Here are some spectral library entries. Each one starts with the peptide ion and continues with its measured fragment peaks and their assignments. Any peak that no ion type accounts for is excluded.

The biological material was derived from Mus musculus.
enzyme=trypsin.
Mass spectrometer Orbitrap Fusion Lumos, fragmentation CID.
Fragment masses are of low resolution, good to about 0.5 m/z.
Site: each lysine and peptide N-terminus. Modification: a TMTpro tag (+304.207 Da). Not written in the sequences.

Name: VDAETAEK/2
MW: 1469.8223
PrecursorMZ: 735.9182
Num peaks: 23
376.2 10 a1
376.8 3 y4 2+
404.3 32 b1
451.2 39 y1
519.2 100 b2
520.1 4 b2 isotope
580.3 31 y2
590.2 20 b3
651.3 22 y3
652.4 4 y3 isotope
719.4 34 b4
726.9 66 parent-H2O 2+
752.4 37 y4
753.2 8 y4 isotope
792.4 3 a5
820.4 18 b5
873.4 6 b6-H2O
881.6 13 y5
891.4 30 b6
952.5 77 y6
953.4 2 y6 isotope
1020.4 43 b7
1067.5 57 y7
Confidence: 0.99